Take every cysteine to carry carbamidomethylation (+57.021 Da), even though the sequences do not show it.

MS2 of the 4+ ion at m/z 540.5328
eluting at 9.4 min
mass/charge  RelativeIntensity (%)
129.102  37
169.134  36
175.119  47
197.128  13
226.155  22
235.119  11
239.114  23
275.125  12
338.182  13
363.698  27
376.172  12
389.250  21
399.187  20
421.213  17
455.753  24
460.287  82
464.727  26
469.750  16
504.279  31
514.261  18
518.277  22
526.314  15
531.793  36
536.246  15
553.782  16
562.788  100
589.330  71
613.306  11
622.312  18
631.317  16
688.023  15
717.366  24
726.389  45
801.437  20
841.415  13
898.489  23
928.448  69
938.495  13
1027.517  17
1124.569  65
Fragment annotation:
* 175.119 = y1
* 389.250 = y3
* 460.287 = y4
* 589.330 = y5
* 726.389 = y6
* 363.698 = y6^2+
* 841.415 = y7
* 421.213 = y7^2+
* 928.448 = y8
* 464.727 = y8^2+
* 1027.517 = y9
* 514.261 = y9^2+
* 1124.569 = y10
* 562.788 = y10^2+
* 631.317 = y11^2+
* 688.023 = y18^3+
* 898.489 = b8
* 518.277 = b9^2+
* 717.366 = b13^2+
* 553.782 = y10-18^2+
* 622.312 = y11-18^2+
* 169.134 = int PV-28
* 197.128 = int PV
* 226.155 = int PK
* 235.119 = int HP
* 239.114 = int TH
* 275.125 = int HH
* 338.182 = int THV
* 376.172 = int THH
* 399.187 = int PVSD
* 536.246 = int PVSDH
Candidate peptides:
1. PPKTHVTHHPVSDHEATLR (prob. 0.99)
Mods: none | Mass error: -0.5 ppm | Share of listed intensity explained: 82% | Bonds covered: 11 of 18 | Order not shown by the fragments: P2-H8, T17-L18

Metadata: The origin of the sample is Homo sapiens. Recorded for this sample: clinical group: histologically normal; time: adult; material: natural killer cells; extract: basic reversed-phase peptide fractionation; method: basic reversed-phase fractionation, LTQ Orbitrap Elite; fraction: 17. The fragmentation method was HCD.